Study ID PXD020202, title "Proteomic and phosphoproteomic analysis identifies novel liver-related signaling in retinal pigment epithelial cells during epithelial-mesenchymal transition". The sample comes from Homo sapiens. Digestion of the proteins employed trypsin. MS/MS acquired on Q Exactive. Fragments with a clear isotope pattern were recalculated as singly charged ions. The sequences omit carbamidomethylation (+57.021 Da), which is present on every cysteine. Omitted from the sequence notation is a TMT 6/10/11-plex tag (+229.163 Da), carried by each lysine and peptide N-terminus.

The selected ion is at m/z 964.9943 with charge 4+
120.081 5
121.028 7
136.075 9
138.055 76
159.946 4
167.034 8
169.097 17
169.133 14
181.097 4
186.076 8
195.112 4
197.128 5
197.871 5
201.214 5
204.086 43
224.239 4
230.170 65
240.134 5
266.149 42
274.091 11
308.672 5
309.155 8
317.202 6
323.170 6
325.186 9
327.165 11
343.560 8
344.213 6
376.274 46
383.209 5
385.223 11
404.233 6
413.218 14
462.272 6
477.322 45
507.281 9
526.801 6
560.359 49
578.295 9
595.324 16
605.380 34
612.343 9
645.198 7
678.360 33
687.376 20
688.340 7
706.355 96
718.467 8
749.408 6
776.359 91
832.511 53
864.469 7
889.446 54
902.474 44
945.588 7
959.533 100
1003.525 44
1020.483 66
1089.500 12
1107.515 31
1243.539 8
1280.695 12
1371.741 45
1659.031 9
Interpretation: SSSSQPVTPVS(+79.97)PVWSPGVAPTQPPAFPTSNPSK (moderate) / SSSSQPVTPVSPVWS(+79.97)PGVAPTQPPAFPTSNPSK (very weak)
Measured neutral mass: 3855.948 Da
Fragment assignments (best match):
Imm-F	120.081
cleaved tag	230.170
internal PPA	266.149
internal PTQ-H2O	309.155
b1	317.202
internal QPP	323.170
internal QPV	325.186
internal PTQ	327.165
y1	376.274
internal PVW	383.209
b2	404.233
internal PPAF	413.218
y3	560.359
b4	578.295
a5	678.360
b5-H2O	688.340
b5	706.355
b7	902.474
y7	959.533
b8	1003.525
y11	1371.741